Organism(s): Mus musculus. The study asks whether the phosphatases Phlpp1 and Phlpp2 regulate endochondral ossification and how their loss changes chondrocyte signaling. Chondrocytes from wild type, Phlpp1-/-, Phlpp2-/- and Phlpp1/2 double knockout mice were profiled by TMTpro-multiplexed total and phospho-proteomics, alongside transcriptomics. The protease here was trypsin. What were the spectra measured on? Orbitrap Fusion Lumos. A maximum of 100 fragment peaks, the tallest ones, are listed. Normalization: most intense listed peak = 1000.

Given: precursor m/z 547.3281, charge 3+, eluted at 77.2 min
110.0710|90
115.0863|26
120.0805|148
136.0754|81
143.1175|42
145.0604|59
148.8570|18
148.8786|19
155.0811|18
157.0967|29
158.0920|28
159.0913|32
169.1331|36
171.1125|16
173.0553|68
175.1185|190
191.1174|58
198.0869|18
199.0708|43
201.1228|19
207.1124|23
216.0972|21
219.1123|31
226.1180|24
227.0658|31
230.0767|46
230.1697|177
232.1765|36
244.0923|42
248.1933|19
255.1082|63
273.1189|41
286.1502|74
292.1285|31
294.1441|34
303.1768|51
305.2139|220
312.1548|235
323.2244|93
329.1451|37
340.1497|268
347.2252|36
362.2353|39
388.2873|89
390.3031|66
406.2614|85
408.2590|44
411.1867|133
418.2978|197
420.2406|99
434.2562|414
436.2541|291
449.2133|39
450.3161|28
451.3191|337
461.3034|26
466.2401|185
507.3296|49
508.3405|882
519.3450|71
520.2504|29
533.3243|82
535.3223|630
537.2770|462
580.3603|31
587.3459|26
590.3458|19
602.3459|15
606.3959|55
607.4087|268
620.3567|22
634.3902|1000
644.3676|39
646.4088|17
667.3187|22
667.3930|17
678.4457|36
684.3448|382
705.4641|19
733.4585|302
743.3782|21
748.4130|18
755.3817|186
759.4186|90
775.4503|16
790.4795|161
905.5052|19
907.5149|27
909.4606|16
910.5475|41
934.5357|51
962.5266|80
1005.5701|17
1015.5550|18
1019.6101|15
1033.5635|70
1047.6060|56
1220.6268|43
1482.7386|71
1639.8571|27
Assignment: [TMTpro]-MVVVGN[Deamidated]GAVGK[TMTpro]
Assignment confidence: confident
Elemental formula: C60[13C]14H128N14[15N]4O20S | Mass error: +0.0 ppm | Bonds covered: 10 of 10 | Measured neutral mass: 1638.962 Da | Stretches of unproven order: none
Peak assignments:
143.1175 AV-CO internal
145.0604 GN[Deamidated]-CO internal
157.0967 VG internal
171.1125 AV internal
173.0553 GN[Deamidated] internal
230.0767 GN[Deamidated]G internal
244.0923 N[Deamidated]GA internal
305.2139 cleaved tag
329.1451 VGN[Deamidated]G internal
408.2590 a1
436.2541 b1
451.3191 y1
507.3296 a2
508.3405 y2
535.3223 b2
606.3959 a3
607.4087 y3
634.3902 b3
678.4457 y4
705.4641 a4
733.4585 b4
790.4795 b5
905.5052 b6
907.5149 y7
934.5357 a7
962.5266 b7
1005.5701 a8
1015.5550 b8-H2O
1033.5635 b8